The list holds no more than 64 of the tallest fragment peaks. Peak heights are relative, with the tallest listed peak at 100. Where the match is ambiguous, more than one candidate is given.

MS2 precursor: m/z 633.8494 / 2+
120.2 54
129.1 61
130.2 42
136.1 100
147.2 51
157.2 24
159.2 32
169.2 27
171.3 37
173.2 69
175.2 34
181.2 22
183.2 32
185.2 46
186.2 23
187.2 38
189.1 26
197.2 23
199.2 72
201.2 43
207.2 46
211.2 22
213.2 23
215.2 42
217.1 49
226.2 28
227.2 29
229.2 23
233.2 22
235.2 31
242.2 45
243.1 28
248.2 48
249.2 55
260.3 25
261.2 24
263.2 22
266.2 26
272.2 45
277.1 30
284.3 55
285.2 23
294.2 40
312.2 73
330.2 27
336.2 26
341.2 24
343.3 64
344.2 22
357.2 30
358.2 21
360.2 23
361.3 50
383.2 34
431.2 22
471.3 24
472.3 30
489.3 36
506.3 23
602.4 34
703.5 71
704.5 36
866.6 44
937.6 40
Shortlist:
1) ESIAYTLQITK: 99%
Formula: C57H95N13O19
Theoretical neutral mass: 1265.6867 Da
Precursor error: -1.9 ppm
Explained intensity: 34%
Bond coverage: 9 of 10
Source protein: Cytochrome b-c1 complex subunit 2, mitochondrial (552671, A0A7M7R8Q3)
Protein positions: 111-121
Species: Apis mellifera
Stretches of unproven order: E1-S2
Peaks accounted for:
- 129.1: y1-18
- 136.1: imm(Y)
- 147.2: y1
- 189.1: a2
- 217.1: b2
- 248.2: y2
- 312.2: b3-18
- 330.2: b3
- 361.3: y3
- 383.2: b4-18
- 471.3: y4-18
- 489.3: y4
- 602.4: y5
- 703.5: y6
- 704.5: y6+i
- 866.6: y7
- 937.6: y8

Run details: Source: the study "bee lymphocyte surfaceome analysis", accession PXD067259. The biological material was derived from Apis mellifera. Conditions of this sample: material: hemocytes; extract: cell-surface tryptic shaving peptides. Digestion enzyme: trypsin. Fragment spectra were generated by HCD and measured on Orbitrap Exploris 240. Expect fragment mass errors of up to 0.5 m/z.